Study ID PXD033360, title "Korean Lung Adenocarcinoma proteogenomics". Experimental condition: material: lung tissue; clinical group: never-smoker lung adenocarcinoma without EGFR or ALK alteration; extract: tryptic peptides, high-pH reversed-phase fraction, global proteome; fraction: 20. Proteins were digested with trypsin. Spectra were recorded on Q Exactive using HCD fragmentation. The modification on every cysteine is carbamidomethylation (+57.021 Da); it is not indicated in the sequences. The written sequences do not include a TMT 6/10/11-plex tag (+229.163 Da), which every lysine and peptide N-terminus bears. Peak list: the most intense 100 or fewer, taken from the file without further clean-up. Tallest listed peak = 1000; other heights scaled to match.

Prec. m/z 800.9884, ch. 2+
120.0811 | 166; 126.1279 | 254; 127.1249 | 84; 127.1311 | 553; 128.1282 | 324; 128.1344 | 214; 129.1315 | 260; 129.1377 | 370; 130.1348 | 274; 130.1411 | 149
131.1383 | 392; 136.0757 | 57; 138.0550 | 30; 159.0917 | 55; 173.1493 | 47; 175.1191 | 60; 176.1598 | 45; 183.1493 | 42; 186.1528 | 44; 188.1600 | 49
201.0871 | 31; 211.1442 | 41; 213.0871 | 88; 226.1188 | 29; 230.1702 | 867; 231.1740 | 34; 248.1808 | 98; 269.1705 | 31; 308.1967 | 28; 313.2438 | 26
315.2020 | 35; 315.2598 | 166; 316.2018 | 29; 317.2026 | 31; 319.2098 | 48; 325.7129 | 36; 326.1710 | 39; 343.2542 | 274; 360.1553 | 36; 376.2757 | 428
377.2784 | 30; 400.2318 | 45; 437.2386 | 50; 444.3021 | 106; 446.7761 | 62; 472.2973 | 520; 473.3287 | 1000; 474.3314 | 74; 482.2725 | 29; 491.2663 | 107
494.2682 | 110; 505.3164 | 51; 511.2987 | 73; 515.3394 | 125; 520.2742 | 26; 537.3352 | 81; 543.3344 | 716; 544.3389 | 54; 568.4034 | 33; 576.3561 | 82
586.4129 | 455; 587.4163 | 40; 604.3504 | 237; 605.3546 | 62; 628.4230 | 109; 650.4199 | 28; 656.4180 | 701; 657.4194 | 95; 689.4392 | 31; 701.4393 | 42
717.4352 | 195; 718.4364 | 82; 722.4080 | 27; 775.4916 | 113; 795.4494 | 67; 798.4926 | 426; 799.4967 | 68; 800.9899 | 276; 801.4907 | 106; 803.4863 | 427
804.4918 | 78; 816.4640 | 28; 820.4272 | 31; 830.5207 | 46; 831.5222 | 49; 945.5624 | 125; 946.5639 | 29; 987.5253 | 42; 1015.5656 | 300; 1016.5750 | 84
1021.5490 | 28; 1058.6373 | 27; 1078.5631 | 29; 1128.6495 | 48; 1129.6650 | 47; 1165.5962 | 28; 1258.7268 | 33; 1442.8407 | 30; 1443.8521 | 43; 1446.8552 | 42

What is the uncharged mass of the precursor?
Multiplying (m/z − 1.00728) by 2 gives a neutral mass of 1599.962 Da.

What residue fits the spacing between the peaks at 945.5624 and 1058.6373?
Here the gap is 113.0749, a match for leucine or isoleucine (L/I) with its residue mass of 113.0841.

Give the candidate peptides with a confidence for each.
LEALFPDLPK - almost certain, 99%

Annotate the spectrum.
120.0811 imm. F; 126.1279 tag reporter; 127.1249 tag reporter; 127.1311 tag reporter; 128.1282 tag reporter; 128.1344 tag reporter; 129.1315 tag reporter; 129.1377 tag reporter; 130.1348 tag reporter; 130.1411 tag reporter; 131.1383 tag reporter; 183.1493 internal LP-CO; 201.0871 internal EA; 211.1442 internal LP; 213.0871 internal PD; 230.1702 cleaved tag; 231.1740 cleaved tag iso1; 315.2598 a1; 326.1710 internal PDL; 343.2542 b1; 360.1553 internal FPD; 376.2757 y1; 377.2784 y1 iso1; 444.3021 a2; 472.2973 b2; 473.3287 y2; 474.3314 y2 iso1; 515.3394 a3; 543.3344 b3; 544.3389 b3 iso1; 568.4034 y3-H2O; 586.4129 y3; 587.4163 y3 iso1; 628.4230 a4; 656.4180 b4; 657.4194 b4 iso1; 701.4393 y4; 775.4916 a5; 798.4926 y5; 799.4967 y5 iso1; 800.9899 p++; 801.4907 p++ iso1; 803.4863 b5; 804.4918 b5 iso1; 945.5624 y6; 946.5639 y6 iso1; 1015.5656 b7; 1016.5750 b7 iso1; 1058.6373 y7; 1128.6495 b8; 1258.7268 y9

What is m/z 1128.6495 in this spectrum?
That peak, m/z 1128.6495, is b8: the first 8 residues (LEALFPDL), charge 1+.

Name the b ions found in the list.
b1, b2, b3, b4, b5, b7 and b8.